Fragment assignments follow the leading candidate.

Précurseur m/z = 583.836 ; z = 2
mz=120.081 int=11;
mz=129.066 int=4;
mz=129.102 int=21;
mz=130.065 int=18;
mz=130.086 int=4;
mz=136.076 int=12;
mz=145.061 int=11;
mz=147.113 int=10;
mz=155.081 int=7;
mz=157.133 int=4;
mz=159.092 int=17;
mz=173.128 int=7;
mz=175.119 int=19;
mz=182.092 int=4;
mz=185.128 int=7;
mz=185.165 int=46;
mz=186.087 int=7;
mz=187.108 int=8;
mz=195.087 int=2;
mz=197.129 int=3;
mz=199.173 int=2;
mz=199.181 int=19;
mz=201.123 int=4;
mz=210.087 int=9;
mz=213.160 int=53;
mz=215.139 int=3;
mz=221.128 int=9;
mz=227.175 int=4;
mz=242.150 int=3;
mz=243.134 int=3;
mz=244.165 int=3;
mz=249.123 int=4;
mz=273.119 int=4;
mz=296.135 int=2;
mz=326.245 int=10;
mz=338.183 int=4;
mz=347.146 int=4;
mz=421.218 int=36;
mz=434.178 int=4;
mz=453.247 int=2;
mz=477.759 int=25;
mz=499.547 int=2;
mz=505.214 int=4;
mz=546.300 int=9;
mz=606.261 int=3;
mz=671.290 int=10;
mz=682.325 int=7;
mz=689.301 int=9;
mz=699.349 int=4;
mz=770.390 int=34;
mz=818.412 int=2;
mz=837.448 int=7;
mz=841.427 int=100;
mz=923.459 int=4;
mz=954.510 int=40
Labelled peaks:
m/z 175.12: y1
m/z 546.30: y5
m/z 699.35: y6
m/z 770.39: y7
m/z 841.43: y8
m/z 421.22: y8^2
m/z 954.51: y9
m/z 477.76: y9^2
m/z 213.16: b2
m/z 326.25: b3
m/z 682.33: y6-NH3
m/z 185.17: a2
m/z 157.13: IA-CO internal
m/z 173.13: SL-CO internal
m/z 185.13: IA internal
m/z 199.18: LI-CO internal
m/z 201.12: SL internal
m/z 227.18: LI internal
m/z 296.14: AAH[+15.9949] internal
Call: VLIAAH[+15.9949]GNSLR
Probability correct: 0.90
PTMs: oxidation on H6
Molecular formula: C50H87N17O15
Monoisotopic mass: 1165.6568 Da
Explained intensity: 65%
Cleavages seen: 6 of 10
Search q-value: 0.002
Order not fixed by the main ion series: V1-L2, G7-L10

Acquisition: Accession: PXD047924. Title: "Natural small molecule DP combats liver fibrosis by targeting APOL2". Organism of origin: Homo sapiens. Experimental condition: strain: LX-2; material: hepatic stellate cell lysate (in vitro labeling); comparison: 20 µM DP-PT probe versus 20 µM DP-PT probe plus 100 µM DP. For digestion, trypsin was used. Tandem mass spectra were obtained on Q Exactive by means of HCD fragmentation.